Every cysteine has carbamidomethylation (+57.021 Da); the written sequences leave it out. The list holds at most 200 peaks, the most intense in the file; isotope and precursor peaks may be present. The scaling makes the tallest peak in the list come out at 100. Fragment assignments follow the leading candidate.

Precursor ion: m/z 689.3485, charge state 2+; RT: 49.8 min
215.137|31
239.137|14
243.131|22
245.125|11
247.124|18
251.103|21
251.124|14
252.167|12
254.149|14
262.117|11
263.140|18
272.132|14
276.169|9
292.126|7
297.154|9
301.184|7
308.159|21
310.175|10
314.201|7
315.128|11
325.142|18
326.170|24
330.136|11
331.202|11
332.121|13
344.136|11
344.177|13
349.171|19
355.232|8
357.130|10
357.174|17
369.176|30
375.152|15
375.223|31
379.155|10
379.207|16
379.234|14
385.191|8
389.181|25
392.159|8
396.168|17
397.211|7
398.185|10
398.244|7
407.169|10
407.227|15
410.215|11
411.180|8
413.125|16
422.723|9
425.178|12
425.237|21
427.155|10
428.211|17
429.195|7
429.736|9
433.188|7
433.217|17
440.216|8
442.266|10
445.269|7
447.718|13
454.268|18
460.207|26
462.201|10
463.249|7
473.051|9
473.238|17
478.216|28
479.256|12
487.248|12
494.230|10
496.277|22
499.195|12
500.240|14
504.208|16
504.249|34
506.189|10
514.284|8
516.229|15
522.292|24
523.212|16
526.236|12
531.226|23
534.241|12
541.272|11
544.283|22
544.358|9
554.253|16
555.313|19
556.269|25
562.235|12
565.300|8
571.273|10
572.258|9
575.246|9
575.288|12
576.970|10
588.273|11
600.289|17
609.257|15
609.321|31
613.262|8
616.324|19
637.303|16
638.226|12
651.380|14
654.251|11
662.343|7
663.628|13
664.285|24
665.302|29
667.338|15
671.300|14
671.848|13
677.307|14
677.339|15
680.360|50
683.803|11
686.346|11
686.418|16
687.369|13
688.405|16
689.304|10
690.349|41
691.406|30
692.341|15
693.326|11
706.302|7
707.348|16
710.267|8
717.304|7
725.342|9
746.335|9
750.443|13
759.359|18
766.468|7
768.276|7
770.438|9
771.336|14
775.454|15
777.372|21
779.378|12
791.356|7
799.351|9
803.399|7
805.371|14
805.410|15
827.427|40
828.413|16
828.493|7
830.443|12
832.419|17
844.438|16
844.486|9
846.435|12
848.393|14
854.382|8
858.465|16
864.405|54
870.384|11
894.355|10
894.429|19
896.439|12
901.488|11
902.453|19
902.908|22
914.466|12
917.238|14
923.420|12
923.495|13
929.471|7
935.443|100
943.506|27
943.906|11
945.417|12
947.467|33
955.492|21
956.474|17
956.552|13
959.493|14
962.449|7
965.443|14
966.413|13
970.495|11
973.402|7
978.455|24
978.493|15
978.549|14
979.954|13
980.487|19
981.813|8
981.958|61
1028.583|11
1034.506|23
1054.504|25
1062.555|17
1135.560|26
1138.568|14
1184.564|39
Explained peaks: 215.137 is a2; 243.131 is b2; 326.170 is b3-H2O; 344.177 is b3; 349.171 is y3; 425.237 is b4-H2O; 460.207 is y4-H2O; 478.216 is y4; 496.277 is b5-H2O; 514.284 is b5; 616.324 is y11-NH3²⁺; 664.285 is y5; 759.359 is y6-H2O; 777.372 is y6; 864.405 is y7; 935.443 is y8; 1034.506 is y9; 1135.560 is y10
Peptide matches:
  EITVASIWEDSK, high, 99%
Theoretical neutral mass: 1376.6824 Da | Bonds covered: 8 of 11 | Protein: PRP40A (AXX17_At1g40560, A0A178WKX8) | Position in protein: 762-773 | Observed mass: 1376.682 Da

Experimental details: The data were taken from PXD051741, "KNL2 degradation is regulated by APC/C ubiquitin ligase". Origin (species): Arabidopsis thaliana. Conditions of this sample: extract: IgG bead affinity purification, in-gel tryptic digest. The peptides result from digestion with trypsin. The mass spectrometer used for acquisition was maXis.